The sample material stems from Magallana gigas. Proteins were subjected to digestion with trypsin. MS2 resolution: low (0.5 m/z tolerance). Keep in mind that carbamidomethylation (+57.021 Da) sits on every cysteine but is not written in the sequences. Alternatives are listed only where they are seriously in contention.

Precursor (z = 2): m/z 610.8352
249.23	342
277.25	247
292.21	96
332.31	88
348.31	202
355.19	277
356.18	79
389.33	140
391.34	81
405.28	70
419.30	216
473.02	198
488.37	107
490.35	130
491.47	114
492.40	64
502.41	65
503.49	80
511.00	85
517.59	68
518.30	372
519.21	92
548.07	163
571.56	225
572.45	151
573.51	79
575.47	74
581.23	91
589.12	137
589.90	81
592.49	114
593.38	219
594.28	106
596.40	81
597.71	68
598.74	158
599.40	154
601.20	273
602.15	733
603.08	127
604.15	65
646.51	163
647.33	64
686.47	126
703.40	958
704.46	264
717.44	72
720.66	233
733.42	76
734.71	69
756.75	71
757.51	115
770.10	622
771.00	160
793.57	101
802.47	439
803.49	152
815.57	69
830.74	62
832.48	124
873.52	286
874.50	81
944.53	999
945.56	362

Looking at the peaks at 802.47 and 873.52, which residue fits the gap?
Here the gap is 71.05, a match for alanine (A) with its residue mass of 71.04.

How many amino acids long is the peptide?
Its length is 12 residues.

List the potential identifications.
{"YIAAVTNVGGQK": 0.99}

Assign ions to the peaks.
y10: 944.53
y7: 703.40
precursor-H2O++: 602.15
y8: 802.47
b5: 518.30
y10 isotope: 945.56
a2: 249.23
y9: 873.52
y7 isotope: 704.46
b2: 277.25
b4: 419.30
b3: 348.31
y10++: 473.02
y8 isotope: 803.49
y4: 389.33
a5: 490.35
b8: 832.48
y5: 488.37
b5 isotope: 519.21
y3: 332.31
a4: 391.34
y9 isotope: 874.50
b7: 733.42
b8-NH3: 815.57

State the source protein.
Myosin-Id (CGI_10014541, K1QZN3), residues 140 to 151 (shared; other genes: 2).

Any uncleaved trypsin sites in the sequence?
It has none.

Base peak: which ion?
That's y10 at m/z 944.53, in other words the last 10 residues (AAVTNVGGQK), charge 1+.

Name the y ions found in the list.
y3, y4, y5, y7, y8, y9 and y10.